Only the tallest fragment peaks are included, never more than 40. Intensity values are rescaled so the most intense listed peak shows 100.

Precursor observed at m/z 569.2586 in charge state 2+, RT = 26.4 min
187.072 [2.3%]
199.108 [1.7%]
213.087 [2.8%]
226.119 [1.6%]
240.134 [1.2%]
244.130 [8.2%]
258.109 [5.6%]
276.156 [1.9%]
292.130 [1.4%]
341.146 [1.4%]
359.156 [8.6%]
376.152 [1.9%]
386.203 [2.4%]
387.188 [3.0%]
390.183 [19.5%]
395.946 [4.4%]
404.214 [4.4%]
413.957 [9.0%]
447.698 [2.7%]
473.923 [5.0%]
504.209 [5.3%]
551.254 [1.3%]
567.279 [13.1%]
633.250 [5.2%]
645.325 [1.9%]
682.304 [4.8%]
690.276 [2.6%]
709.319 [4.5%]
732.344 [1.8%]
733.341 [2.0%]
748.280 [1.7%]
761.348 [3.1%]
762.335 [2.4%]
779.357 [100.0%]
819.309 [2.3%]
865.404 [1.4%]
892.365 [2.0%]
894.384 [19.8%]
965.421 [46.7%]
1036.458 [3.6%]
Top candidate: TAADPDYQEK
Conf.: very strong
Monoisotopic mass: 1136.4986 Da; Error: +3.6 ppm; Share of listed intensity explained: 86%; Backbone bonds with an ion: 8 of 9; Taxon: Homo sapiens; Observed mass: 1136.503 Da
Marked peaks: internal-AD 187.072, internal-DP 213.087, b3-H2O 226.119, b3 244.130, internal-QE 258.109, y2 276.156, internal-YQ 292.130, b4-H2O 341.146, b4 359.156, internal-PDY 376.152, y3-H2O 386.203, y3-NH3 387.188, y6++ 390.183, y3 404.214, y7++ 447.698, internal-PDYQ 504.209, y4 567.279, internal-PDYQE 633.250, y5 682.304, y6-H2O 761.348, y6-NH3 762.335, y6 779.357, y7 894.384, y8 965.421, y9 1036.458

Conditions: The sample derives from Homo sapiens. Recorded for this sample: run type: fraction series; material: cell lysate tryptic digest; method: 2D SCX-RP UHPLC-MS/MS, short gradients; fraction: SCX 5 mM salt step. The spectra were recorded with HCD fragmentation.